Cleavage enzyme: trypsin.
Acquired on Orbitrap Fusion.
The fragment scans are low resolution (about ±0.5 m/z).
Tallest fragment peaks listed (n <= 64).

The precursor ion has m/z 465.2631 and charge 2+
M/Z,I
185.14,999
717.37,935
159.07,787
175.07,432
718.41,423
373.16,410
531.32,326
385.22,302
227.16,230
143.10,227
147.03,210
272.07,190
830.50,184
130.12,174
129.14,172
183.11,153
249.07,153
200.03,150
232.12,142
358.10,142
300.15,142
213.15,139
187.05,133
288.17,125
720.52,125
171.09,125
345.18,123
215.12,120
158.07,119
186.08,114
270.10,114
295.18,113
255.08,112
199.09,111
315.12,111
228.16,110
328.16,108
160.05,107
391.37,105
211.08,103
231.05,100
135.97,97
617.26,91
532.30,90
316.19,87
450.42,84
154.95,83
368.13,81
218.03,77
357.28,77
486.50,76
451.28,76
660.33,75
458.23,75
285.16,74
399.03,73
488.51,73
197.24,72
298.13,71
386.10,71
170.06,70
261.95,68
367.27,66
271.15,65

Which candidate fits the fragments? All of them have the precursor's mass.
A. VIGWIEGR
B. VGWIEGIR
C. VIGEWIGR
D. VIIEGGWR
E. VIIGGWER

C

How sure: confident, 99%
Peaks accounted for: 185.14 a2; 717.37 y6; 159.07 imm(W); 175.07 y1; 718.41 y6 13C; 531.32 y4; 830.50 y7; 232.12 y2; 213.15 b2; 345.18 y3; 215.12 y2-NH3; 158.07 y1-NH3; 270.10 b3; 328.16 y3-NH3; 532.30 y4 13C; 660.33 y5